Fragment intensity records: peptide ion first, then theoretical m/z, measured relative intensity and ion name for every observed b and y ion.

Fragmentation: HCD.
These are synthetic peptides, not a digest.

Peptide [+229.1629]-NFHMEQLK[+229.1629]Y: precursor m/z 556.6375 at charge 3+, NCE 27
182.081 (4) = y1
314.674 (96) = b3^2
380.194 (27) = b4^2
444.715 (100) = b5^2
491.282 (48) = b2
508.745 (100) = b6^2
520.786 (20) = y6^2
539.339 (88) = y2
565.287 (19) = b7^2
628.340 (84) = b3
652.423 (69) = y3
780.482 (68) = y4
888.424 (15) = b5
909.524 (67) = y5
1040.565 (25) = y6

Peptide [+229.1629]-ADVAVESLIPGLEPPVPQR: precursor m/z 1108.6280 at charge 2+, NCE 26
301.207 (6) = b1
400.230 (19) = y3
416.234 (27) = b2
515.303 (12) = b3
586.340 (16) = b4
685.408 (22) = b5
693.404 (83) = y6
814.451 (20) = b6
822.447 (8) = y7
901.483 (10) = b7
992.552 (4) = y9
1014.567 (25) = b8
1089.605 (95) = y10
1127.651 (100) = b9
1202.689 (13) = y11
1315.773 (4) = y12
1402.805 (8) = y13
1523.852 (10) = b13
1531.848 (4) = y14

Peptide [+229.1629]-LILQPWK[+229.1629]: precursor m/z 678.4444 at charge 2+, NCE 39
343.254 (63) = b1
376.276 (34) = y1
456.338 (54) = b2
562.355 (11) = y2
569.422 (41) = b3
659.408 (100) = y3
697.481 (46) = b4
787.466 (10) = y4
900.550 (13) = y5
980.613 (2) = b6
1013.635 (9) = y6

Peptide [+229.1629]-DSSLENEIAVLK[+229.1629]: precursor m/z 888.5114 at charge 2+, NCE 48
345.197 (100) = b1
376.276 (72) = y1
432.229 (49) = b2
489.360 (36) = y2
519.261 (82) = b3
588.428 (12) = y3
632.345 (40) = b4
659.465 (12) = y4
761.388 (54) = b5
772.549 (3) = y5
875.431 (37) = b6
1004.473 (45) = b7
1117.557 (11) = b8
1188.595 (6) = b9

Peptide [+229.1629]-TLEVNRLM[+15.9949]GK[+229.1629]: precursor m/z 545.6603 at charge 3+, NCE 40
290.670 (2) = y3^2
331.218 (27) = b1
347.212 (1) = y4^2
376.276 (17) = y1
433.297 (67) = y2
444.302 (30) = b2
471.782 (36) = b6^2
528.324 (3) = b7^2
531.818 (5) = y7^2
573.345 (100) = b3
580.333 (12) = y3
596.339 (1) = y8^2
652.882 (2) = y9^2
672.413 (53) = b4
693.417 (6) = y4
786.456 (24) = b5
942.557 (2) = b6

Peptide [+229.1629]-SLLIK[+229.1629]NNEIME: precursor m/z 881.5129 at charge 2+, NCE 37
148.060 (2) = y1
279.101 (4) = y2
317.202 (23) = b1
430.286 (28) = b2
507.360 (12) = b5^2
543.370 (39) = b3
564.381 (12) = b6^2
621.403 (30) = b7^2
656.454 (20) = b4
685.924 (100) = b8^2
742.466 (25) = b9^2
807.986 (9) = b10^2
1013.712 (1) = b5
1106.571 (9) = y7
1127.755 (1) = b6
1219.655 (4) = y8
1241.798 (2) = b7
1332.740 (3) = y9
1370.841 (2) = b8
1445.823 (2) = y10

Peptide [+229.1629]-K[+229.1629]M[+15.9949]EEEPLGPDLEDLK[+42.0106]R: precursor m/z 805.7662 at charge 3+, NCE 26
175.119 (29) = y1
294.218 (3) = b1^2
345.224 (4) = y2
367.735 (4) = b2^2
432.257 (17) = b3^2
458.309 (56) = y3
496.778 (25) = b4^2
514.275 (17) = y8^2
542.785 (13) = y9^2
561.299 (100) = b5^2
573.336 (18) = y4
587.428 (6) = b1
609.826 (22) = b6^2
647.854 (40) = y11^2
666.368 (58) = b7^2
694.878 (41) = b8^2
702.378 (12) = y5
800.918 (41) = b10^2
815.462 (49) = y6
857.460 (6) = b11^2
921.982 (8) = b12^2
930.489 (6) = y7
979.495 (19) = b13^2
1027.542 (34) = y8
1036.037 (4) = b14^2
1084.563 (47) = y9
1121.591 (25) = b5
1197.647 (8) = y10
1294.700 (30) = y11
1331.728 (3) = b7
1423.743 (3) = y12

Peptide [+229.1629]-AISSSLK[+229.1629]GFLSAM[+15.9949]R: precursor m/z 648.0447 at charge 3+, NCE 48
175.119 (72) = y1
301.207 (100) = b1
399.202 (4) = y7^2
414.291 (38) = b2
501.323 (20) = b3
573.368 (14) = b7^2
588.355 (17) = b4
601.879 (23) = b8^2
675.387 (37) = b5
731.955 (4) = b10^2
775.471 (4) = b11^2
788.472 (12) = b6

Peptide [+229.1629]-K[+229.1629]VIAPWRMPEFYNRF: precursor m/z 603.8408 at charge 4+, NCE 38
166.086 (26) = y1
294.218 (48) = b1^2
322.187 (3) = y2
343.752 (44) = b2^2
400.294 (48) = b3^2
435.812 (100) = b4^2
437.288 (45) = b7^3
480.969 (9) = b8^3
484.339 (15) = b5^2
486.732 (11) = y7^2
556.334 (43) = b10^3
577.379 (22) = b6^2
587.428 (13) = b1
599.294 (18) = y4
605.357 (25) = b11^3
659.711 (10) = b12^3
686.497 (6) = b2
697.725 (23) = b13^3
746.362 (27) = y5
771.869 (14) = y11^2
799.581 (5) = b3
807.388 (19) = y12^2
833.997 (9) = b10^2
863.930 (14) = y13^2
870.618 (9) = b4
875.405 (9) = y6
913.464 (12) = y14^2
972.457 (43) = y7
1103.498 (14) = y8

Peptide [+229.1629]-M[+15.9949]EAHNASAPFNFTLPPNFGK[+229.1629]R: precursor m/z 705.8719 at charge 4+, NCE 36
175.119 (19) = y1
357.676 (32) = b4^2
414.697 (69) = b5^2
450.216 (44) = b6^2
474.285 (6) = y6^2
493.732 (25) = b7^2
506.248 (19) = b2
522.811 (98) = y7^2
529.250 (12) = b8^2
556.314 (2) = y12^3
577.285 (19) = b3
577.777 (3) = b9^2
579.353 (23) = y8^2
588.665 (7) = y13^3
612.344 (5) = y14^3
629.877 (42) = y9^2
703.411 (35) = y10^2
714.344 (13) = b4
760.433 (44) = y11^2
828.387 (5) = b5
833.967 (26) = y12^2
882.493 (62) = y13^2
899.424 (6) = b6
918.012 (11) = y14^2
947.562 (19) = y6
961.528 (10) = y15^2
986.456 (8) = b7
997.047 (6) = y16^2
1044.615 (100) = y7
1057.493 (15) = b8
1157.699 (11) = y8
1258.747 (12) = y9
1405.815 (4) = y10
1519.858 (4) = y11